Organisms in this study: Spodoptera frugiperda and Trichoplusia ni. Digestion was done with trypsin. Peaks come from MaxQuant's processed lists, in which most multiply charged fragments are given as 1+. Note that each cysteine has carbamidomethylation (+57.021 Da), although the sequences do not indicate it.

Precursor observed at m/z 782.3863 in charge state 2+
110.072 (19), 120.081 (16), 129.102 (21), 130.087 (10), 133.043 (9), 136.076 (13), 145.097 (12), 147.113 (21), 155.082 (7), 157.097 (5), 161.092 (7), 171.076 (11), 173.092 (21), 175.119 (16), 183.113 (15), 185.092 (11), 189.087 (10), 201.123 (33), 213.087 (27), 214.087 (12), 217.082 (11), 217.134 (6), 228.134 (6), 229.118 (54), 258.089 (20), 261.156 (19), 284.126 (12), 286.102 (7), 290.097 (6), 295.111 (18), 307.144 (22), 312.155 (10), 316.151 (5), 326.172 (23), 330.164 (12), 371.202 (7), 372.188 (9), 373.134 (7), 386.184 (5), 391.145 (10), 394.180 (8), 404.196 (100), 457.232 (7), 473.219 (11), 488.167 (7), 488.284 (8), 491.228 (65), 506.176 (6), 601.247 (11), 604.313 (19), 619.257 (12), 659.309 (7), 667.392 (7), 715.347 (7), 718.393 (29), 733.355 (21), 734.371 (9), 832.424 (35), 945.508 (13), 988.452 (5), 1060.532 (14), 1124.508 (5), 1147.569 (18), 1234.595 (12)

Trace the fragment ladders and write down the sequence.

With m/z 782.3863 and charge 2+, the precursor has a neutral mass of 1562.758 Da.

For the y series, read from the C-terminus and start from water plus a proton (19.018):
y1 147.113: +128.095 = K
y2 307.144: +160.031 = C(+57.02)
y3 404.196: +97.052 = P
y4 491.228: +87.032 = S
y5 604.313: +113.085 = L/I
y6 733.355: +129.042 = E
y7 832.424: +99.069 = V
y8 945.508: +113.084 = L/I
y9 1060.532: +115.024 = D
y10 1147.569: +87.037 = S
y11 1234.595: +87.026 = S
What remains between the final y ion and the whole peptide (MH+)? 329.17 = an unassigned stretch

From the N-terminus, the b series, with one proton (1.007) as its origin:
b2 229.118: +228.111 = a gap consistent with D + L/I, or E + V, or M + P
b3 330.164: +101.046 = T
b? 619.257: +289.093 = a gap consistent with C(+57.02) + E

Putting the steps together: <228.111>TSSDLVELSPCK. This is not a full sequence. L stands for leucine or isoleucine, which have the same mass.

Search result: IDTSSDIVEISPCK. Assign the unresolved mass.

ID accounts for the 228.111 gap (calc. 228.111).
Peptide mass: 1562.750 Da (calculated).

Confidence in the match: 90%
Fragment assignments: 404.196 [y3], 491.228 [y4], 229.118 [b2], 832.424 [y7], 201.123 [a2], 307.144 [y2], 147.113 [y1], 129.102 [y1-H2O], 733.355 [y6], 258.089 [PC internal], 604.313 [y5], 1147.569 [y10], 1060.532 [y9], 945.508 [y8], 330.164 [b3], 1234.595 [y11], 619.257 [b6], 217.082 [DT internal], 185.092 [SP internal], 171.076 [TS-H2O internal], 601.247 [b6-H2O], 473.219 [y4-H2O], 312.155 [b3-H2O], 130.087 [y1-NH3], 391.145 [DTSS internal], 189.087 [TS internal], 133.043 [imm. C(cam)], 715.347 [y6-H2O], 161.092 [TS-CO internal], 457.232 [DIVE internal], 290.097 [SSD internal], 157.097 [SP-CO internal], 386.184 [y3-H2O], 316.151 [SDI internal]